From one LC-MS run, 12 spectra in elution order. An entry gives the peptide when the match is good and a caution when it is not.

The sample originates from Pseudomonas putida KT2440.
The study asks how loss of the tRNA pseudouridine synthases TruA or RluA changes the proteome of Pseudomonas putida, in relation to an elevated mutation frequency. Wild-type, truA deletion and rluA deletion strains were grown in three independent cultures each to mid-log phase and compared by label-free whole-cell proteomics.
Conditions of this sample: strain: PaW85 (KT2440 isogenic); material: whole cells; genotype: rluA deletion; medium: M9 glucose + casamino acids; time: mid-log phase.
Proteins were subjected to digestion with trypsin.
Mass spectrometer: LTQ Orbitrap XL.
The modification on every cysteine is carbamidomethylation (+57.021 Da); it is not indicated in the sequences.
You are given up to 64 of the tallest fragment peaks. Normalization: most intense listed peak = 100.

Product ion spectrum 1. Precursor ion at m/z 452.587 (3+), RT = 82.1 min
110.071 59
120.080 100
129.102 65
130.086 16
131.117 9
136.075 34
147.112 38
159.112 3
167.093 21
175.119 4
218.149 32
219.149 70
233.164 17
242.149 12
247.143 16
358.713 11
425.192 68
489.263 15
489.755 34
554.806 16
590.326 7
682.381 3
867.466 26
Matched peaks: 110.071 -> Imm-H, 120.080 -> Imm-F, 129.102 -> y1-H2O, 130.086 -> y1-NH3, 147.112 -> y1, 159.112 -> y3^2, 218.149 -> y2, 219.149 -> a2, 242.149 -> int LQ, 247.143 -> b2, 489.263 -> y9-H2O^2, 489.755 -> y9-NH3^2, 554.806 -> y10^2, 682.381 -> y6, 867.466 -> y8
Ranked matches:
1. VFLQGQHVEVAK with an M+1 precursor - 99%
Formula: C62H99N17O17
Bonds covered: 6 of 11
Protein match: Uncharacterized protein (PP_2141, Q88KZ7)

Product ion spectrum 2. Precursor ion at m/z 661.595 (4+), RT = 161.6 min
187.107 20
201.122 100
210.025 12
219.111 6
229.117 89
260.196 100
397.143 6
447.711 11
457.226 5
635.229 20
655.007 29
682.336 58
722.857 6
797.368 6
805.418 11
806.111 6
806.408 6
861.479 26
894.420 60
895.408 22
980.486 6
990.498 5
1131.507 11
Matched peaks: 187.107 -> int SV, 201.122 -> a2, 229.117 -> b2, 260.196 -> y2, 447.711 -> y8^2, 457.226 -> b4, 635.229 -> int PN[Deamidated]SYGD, 682.336 -> y6, 797.368 -> y7, 894.420 -> y8, 980.486 -> y17^2
Ranked matches:
1. VELDVKFDFDKSVVKPN[Deamidated]SYGDIK - 90%
Formula: C121H187N27O39
Bonds covered: 7 of 22
Protein match: Outer membrane porin F (oprF, Q88L46)

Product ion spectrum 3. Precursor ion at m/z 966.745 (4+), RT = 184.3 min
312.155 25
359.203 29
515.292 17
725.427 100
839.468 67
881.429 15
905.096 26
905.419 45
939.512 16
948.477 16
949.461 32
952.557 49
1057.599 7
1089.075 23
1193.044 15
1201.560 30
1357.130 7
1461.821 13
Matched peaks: 312.155 -> int PVD, 359.203 -> y3, 515.292 -> y5, 725.427 -> y7, 839.468 -> y8, 905.096 -> b26^3, 952.557 -> y9, 1193.044 -> b23-NH3^2, 1201.560 -> b23^2, 1357.130 -> b26^2, 1461.821 -> y14
Ranked matches:
1. HGNKGVVSVIM[Oxidation]PVEDMPHDANGTPVDVVLNPLGVPSR with an M+1 precursor - 40%
2. HGNKGVVSVIMPVEDM[Oxidation]PHDANGTPVDVVLNPLGVPSR with an M+1 precursor - 20%
3. other - 40%
Same sequence; the site is what is uncertain.

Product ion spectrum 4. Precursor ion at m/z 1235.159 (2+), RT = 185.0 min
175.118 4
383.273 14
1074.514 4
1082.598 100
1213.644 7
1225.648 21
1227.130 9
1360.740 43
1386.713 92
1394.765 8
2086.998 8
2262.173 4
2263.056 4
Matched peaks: 175.118 -> y1, 383.273 -> b3, 1074.514 -> y10, 1082.598 -> b10, 1225.648 -> p-H2O^2, 1386.713 -> y14, 1394.765 -> b14
Ranked matches:
1. LIRPGMSVIDLGAAPGGWSQVTSR with an M+1 precursor - 30%
2. IIRPGMSVIDLGAAPGGWSQVTSR with an M+1 precursor - 30%
3. other - 40%
I/L variants: identical fragment masses.

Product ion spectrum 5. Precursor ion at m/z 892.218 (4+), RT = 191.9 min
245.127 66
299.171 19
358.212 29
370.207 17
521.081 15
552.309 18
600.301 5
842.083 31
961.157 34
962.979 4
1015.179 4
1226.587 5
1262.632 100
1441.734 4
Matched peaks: 245.127 -> int PF, 299.171 -> b3, 358.212 -> int IPF, 370.207 -> b4, 552.309 -> b6-H2O, 600.301 -> y6, 842.083 -> y25^3, 961.157 -> y28^3, 962.979 -> y19^2, 1262.632 -> y25^2
Ranked matches:
1. LANALSIPFIPADTSKPGYTVDHSGNLAIVGPDGR with an M+2 precursor - 60%
2. other - 40%

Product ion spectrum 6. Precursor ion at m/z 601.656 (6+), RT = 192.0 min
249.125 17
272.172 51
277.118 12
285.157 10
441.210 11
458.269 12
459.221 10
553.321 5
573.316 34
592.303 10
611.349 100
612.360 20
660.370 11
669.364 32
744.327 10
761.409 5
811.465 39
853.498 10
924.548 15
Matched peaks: 553.321 -> y4, 660.370 -> b12^2, 669.364 -> b6, 853.498 -> b8
Ranked matches:
1. LVRGENLAVGYFAQHQLDSLDDKASPLLHLQR with an M+1 precursor - 60%
2. other - 40%

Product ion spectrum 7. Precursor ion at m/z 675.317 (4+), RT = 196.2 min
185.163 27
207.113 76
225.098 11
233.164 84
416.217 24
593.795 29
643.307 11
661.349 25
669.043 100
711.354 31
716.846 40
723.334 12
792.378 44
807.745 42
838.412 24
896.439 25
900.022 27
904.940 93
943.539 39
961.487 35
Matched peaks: 207.113 -> a2, 416.217 -> y4, 643.307 -> y12^2, 716.846 -> y13^2, 838.412 -> y16^2
Ranked matches:
1. SFFDAPEIDGSVFIDGDHGFKPGDK with an M+1 precursor - 60%
2. other - 40%

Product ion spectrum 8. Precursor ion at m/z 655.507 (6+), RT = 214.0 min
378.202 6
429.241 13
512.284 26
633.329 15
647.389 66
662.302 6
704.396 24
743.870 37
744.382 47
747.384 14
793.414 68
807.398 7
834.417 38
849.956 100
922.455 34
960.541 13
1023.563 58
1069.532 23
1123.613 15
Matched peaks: 429.241 -> b5, 633.329 -> y6, 747.384 -> y7, 834.417 -> y8
Ranked matches:
1. KGSGVVTAADIQLDHDVEIVNPDHVIANLASNGALNMK with an M+2 precursor - 55%
2. other - 45%

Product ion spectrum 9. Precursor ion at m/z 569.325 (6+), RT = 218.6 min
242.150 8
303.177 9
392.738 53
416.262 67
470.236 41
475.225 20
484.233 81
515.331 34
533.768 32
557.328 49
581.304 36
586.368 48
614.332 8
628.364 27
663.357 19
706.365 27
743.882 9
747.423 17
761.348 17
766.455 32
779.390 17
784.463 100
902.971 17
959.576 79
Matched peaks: 242.150 -> int QL, 303.177 -> y2, 392.738 -> y7^2, 416.262 -> y3, 515.331 -> y4, 557.328 -> b10^2, 586.368 -> y5, 663.357 -> b19^3, 747.423 -> b6, 766.455 -> y7-H2O, 784.463 -> y7, 959.576 -> b8
Ranked matches:
1. IVFLHHVLPGPASQSYGLAVAQLAGVPTAVIQR with an M+1 precursor - 85%
2. IVFLHHVLPGPASQ[Deamidated]SYGLAVAQLAGVPTAVIQR - 5%
The extra dalton could be deamidation or an isotope peak.
Formula: C158H253N43O41
Bonds covered: 9 of 32
Protein match: DNA mismatch repair protein MutS (mutS, Q88ME7)

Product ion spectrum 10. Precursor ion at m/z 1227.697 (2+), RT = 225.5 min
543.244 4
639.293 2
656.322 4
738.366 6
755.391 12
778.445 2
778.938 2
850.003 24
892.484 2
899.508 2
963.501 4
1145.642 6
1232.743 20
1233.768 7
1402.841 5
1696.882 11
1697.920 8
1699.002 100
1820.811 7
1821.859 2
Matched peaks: 543.244 -> b5, 639.293 -> b6-NH3, 656.322 -> b6, 738.366 -> b7-NH3, 755.391 -> b7, 850.003 -> y16^2, 1232.743 -> y11, 1402.841 -> y13, 1699.002 -> y16
Ranked matches:
1. GIENELVPQAGLPLHLIQVSGLR with an M+1 precursor - 60%
2. other - 40%

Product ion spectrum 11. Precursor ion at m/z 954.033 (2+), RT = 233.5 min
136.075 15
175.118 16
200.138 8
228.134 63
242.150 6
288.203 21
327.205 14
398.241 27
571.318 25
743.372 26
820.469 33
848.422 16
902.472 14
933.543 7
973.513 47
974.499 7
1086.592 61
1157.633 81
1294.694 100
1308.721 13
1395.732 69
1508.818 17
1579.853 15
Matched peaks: 175.118 -> y1, 200.138 -> a3, 228.134 -> b3, 288.203 -> y2, 327.205 -> b4, 398.241 -> b5, 571.318 -> y5, 820.469 -> b9, 902.472 -> y8, 933.543 -> b10, 973.513 -> y9, 1086.592 -> y10, 1157.633 -> y11, 1294.694 -> y12, 1395.732 -> y13, 1508.818 -> y14, 1579.853 -> y15
Ranked matches:
1. GGLVALTHALAMSLGPEIR with an M+1 precursor - 99%
Formula: C84H144N24O24S
Bonds covered: 12 of 18
Protein match: Enzyme (PP_2002, Q88LD3)

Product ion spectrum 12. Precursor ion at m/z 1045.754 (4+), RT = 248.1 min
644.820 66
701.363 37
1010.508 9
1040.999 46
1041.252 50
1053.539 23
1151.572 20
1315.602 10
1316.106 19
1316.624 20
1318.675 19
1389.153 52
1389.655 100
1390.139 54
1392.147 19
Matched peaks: 644.820 -> b10^2, 701.363 -> b11^2, 1040.999 -> p-NH3^4, 1041.252 -> p-NH3^4 isotope, 1151.572 -> b9, 1315.602 -> y24^2, 1316.106 -> y24^2 isotope, 1389.153 -> y25^2, 1389.655 -> y25^2 isotope
Ranked matches:
1. RPYTLDYLEHIFTEFEELHGDRHFSDDAAIVGGTAR with an M+2 precursor - 60%
2. other - 40%